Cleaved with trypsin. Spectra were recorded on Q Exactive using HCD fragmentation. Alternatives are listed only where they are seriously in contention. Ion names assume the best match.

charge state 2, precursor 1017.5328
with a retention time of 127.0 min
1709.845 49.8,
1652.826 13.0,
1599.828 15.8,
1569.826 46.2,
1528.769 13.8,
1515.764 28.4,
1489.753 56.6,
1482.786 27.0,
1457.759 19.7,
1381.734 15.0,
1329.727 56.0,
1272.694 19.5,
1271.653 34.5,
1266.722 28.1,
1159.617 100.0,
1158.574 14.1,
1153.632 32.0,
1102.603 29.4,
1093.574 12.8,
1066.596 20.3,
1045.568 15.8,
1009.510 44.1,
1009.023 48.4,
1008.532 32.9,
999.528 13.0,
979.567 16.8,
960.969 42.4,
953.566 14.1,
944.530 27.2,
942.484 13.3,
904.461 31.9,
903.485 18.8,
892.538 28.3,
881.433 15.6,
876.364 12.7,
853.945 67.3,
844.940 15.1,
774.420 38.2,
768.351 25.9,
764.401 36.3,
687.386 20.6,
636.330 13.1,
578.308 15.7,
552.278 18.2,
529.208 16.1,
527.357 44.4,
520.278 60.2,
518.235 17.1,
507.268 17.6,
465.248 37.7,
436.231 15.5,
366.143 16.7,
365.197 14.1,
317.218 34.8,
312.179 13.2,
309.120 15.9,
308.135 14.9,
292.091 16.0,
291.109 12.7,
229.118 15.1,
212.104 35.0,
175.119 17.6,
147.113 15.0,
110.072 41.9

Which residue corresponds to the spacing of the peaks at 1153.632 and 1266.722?
The residue mass of leucine or isoleucine (L/I) is 113.084, which matches the gap of 113.090.

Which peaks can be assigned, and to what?
110.072: immonium H | 175.119: y1 | 229.118: b2 | 312.179: y2 | 465.248: b4 | 552.278: b5 | 768.351: b7 | 844.940: y16-18^2+ | 853.945: y16^2+ | 881.433: b8 | 892.538: y8 | 903.485: y17^2+ | 979.567: y9 | 1008.532: precursor-18^2+ | 1009.023: precursor-17^2+ | 1066.596: y10 | 1153.632: y11 | 1266.722: y12 | 1381.734: y13 | 1482.786: y14 | 1569.826: y15

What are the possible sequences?
DLVHSTDLSSSPSGILLHR (secure, 99%)
Apparently also in the isolation window: NPNGYC[Carbamidomethyl]GLGGTGISC[Carbamidomethyl]PIGIK, charge 2, m/z 1017.99; its peaks: 147.113: y1 | 212.104: b2 | 317.218: y3 | 527.357: y5 | 687.386: y6 | 774.420: y7 | 876.364: b8 | 1045.568: y10 | 1159.617: y12 | 1272.694: y13 | 1329.727: y14 | 1489.753: y15